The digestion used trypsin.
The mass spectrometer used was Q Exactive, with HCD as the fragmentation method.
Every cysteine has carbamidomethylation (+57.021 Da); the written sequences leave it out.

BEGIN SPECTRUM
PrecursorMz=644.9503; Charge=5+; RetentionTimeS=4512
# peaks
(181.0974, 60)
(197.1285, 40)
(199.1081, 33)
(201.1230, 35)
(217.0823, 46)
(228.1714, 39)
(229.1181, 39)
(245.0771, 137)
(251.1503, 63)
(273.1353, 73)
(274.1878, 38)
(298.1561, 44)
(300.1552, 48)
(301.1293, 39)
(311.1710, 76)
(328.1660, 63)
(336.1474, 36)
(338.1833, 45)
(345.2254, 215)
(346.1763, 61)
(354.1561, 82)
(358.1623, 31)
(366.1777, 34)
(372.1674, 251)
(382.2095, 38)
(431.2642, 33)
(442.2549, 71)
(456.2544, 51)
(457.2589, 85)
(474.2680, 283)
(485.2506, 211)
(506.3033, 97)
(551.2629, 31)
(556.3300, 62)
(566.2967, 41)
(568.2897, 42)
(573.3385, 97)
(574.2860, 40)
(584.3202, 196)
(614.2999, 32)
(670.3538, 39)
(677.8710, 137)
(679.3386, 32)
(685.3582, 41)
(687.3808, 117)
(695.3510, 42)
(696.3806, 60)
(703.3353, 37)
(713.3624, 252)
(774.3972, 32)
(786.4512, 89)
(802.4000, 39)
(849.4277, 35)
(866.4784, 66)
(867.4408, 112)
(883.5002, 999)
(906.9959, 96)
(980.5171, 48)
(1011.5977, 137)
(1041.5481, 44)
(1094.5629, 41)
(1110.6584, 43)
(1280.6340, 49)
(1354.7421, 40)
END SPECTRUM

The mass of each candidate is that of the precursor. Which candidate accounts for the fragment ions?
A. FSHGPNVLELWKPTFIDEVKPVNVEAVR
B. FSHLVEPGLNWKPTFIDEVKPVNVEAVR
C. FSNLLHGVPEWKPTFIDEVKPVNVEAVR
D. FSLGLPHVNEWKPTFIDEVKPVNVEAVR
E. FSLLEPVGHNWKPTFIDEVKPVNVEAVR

Candidate B. Ion types: b and y; matched: 17 for A, 22 for B, 16 for C, 16 for D and 17 for E.

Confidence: 0.99
Identified fragments: 274.1878 is y2+, 345.2254 is y3+, 474.2680 is y4+, 573.3385 is y5+, 687.3808 is y6+, 786.4512 is y7+, 883.5002 is y8+, 442.2549 is y8++, 1011.5977 is y9+, 506.3033 is y9++, 1110.6584 is y10+, 1354.7421 is y12+, 677.8710 is y12++, 906.9959 is y16++, 372.1674 is b3+, 485.2506 is b4+, 584.3202 is b5+, 713.3624 is b6+, 867.4408 is b8+, 980.5171 is b9+, 1094.5629 is b10+, 1280.6340 is b11+, 456.2544 is y4-H2O+, 670.3538 is y6-NH3+, 866.4784 is y8-NH3+, 354.1561 is b3-H2O+, 695.3510 is b6-H2O+, 849.4277 is b8-H2O+, 457.2589 is a4+, 181.0974 is PT-H2O internal, 197.1285 is PV internal, 199.1081 is PT internal, 201.1230 is VE-CO internal, 217.0823 is DE-CO internal, 228.1714 is VK internal, 229.1181 is VE internal, 245.0771 is DE internal, 251.1503 is HL internal, 273.1353 is NW-CO internal, 300.1552 is VEA internal, 301.1293 is NW internal, 311.1710 is PVN internal, 328.1660 is PTF-H2O internal, 338.1833 is SHL internal, 346.1763 is PTF internal, 358.1623 is IDE internal, 382.2095 is PGLN internal, 568.2897 is PGLNW internal, 574.2860 is PTFID internal, 696.3806 is PGLNWK internal, 703.3353 is PTFIDE internal